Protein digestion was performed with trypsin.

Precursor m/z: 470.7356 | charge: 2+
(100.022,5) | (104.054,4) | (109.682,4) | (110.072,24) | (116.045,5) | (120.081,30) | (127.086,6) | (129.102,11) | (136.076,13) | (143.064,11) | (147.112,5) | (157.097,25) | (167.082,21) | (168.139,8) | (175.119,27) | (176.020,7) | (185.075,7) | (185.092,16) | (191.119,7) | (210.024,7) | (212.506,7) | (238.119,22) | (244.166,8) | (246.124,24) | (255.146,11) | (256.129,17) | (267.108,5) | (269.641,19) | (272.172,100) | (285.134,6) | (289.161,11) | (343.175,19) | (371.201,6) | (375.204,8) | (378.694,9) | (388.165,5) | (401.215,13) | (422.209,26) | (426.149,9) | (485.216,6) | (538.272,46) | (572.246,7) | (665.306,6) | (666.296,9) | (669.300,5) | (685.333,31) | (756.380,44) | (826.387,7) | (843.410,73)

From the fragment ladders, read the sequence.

Since the precursor at m/z 470.7356 has charge 2+, its neutral mass is 939.457 Da.

y ions, from the C-terminus, starting at water plus a proton (19.018):
y1 175.119: +156.101 = R
y2 272.172: +97.053 = P
y3 401.215: +129.043 = E
y4 538.272: +137.057 = H
y6 756.380: +218.108 = tentatively A + F, order unknown
y7 843.410: +87.030 = S
From: last y ion; to: whole peptide (MH+); difference: 97.05 = P

The b ions, taken from the N-terminus, build up from a proton (1.007):
b2 185.092: +184.085 = tentatively P + S, order unknown
b3 256.129: +71.037 = A
b 669.300: +413.171 = a gap (residues unknown)
What is left from the last b ion to MH+ less water: 253.15 = tentatively P + R, order unknown

Joining the ladders at b 256.129 and y 538.272: 147.07 = F

So the match is PSAFHEPR, and its mass works out to 939.456 Da.

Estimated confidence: confident
Ions assigned:
ion	m/z
imm. H	110.07
imm. F	120.08
a2	157.10
b2-H2O	167.08
y1	175.12
b2	185.09
b3-H2O	238.12
y2-NH3	255.15
b3	256.13
internal-HE	267.11
y4++	269.64
y2	272.17
internal-FH	285.13
y5++	343.18
y6++	378.69
y3	401.22
y7++	422.21
internal-AFHE	485.22
y4	538.27
b6	669.30
y6	756.38
y7-NH3	826.39
y7	843.41